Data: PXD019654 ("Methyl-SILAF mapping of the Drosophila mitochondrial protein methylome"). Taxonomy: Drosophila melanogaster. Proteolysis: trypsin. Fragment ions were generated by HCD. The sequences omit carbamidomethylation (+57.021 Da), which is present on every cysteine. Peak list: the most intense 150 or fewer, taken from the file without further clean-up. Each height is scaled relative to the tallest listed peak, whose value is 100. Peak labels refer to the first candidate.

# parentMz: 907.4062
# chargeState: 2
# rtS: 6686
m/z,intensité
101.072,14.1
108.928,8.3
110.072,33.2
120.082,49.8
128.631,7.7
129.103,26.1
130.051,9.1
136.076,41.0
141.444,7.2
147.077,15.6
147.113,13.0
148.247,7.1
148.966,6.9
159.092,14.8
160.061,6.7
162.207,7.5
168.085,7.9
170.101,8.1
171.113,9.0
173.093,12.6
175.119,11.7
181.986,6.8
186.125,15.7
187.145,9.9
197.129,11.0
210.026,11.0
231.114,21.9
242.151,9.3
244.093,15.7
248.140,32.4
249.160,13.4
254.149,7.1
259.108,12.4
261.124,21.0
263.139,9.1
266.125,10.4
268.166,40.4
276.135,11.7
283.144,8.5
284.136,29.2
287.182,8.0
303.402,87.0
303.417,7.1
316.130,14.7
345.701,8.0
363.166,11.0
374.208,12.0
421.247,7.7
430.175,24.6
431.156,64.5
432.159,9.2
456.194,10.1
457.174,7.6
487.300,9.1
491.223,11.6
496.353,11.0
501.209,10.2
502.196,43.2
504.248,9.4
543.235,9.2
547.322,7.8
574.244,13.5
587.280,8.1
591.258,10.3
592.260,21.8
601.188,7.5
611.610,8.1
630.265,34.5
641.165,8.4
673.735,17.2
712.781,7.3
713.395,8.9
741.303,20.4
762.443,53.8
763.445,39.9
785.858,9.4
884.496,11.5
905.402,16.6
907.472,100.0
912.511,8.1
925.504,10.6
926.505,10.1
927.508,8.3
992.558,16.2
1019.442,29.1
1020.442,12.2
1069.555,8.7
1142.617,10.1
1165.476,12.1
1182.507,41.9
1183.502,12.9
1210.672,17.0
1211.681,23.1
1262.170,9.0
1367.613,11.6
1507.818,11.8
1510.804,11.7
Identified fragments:
101.072	a1
110.072	imm(H)
120.082	imm(F)
130.051	y1-NH3
136.076	imm(Y)
147.077	y1
244.093	internal-GDA
248.140	a2
259.108	b2-NH3
266.125	y2-H2O
276.135	b2
284.136	y2
316.130	b3-NH3
363.166	internal-FQS
430.175	b4-H2O
431.156	b4-NH3
432.159	b4-NH3 13C
501.209	b5-H2O
502.196	b5-NH3
543.235	y4
630.265	y5
741.303	y6-NH3
905.402	y7
1019.442	y8
1020.442	y8 13C
1165.476	y9-NH3
1182.507	y9
1183.502	y9 13C
Leading candidate: QFGDAIYNFQSMQHQ
Confidence: 99%
PTMs: none
Molecular formula: C80H112N22O25S
Precursor mass error: +4.9 ppm
Share of listed intensity explained: 39%
Bonds covered: 8 of 14
Peptide ends: one end was not made by the enzyme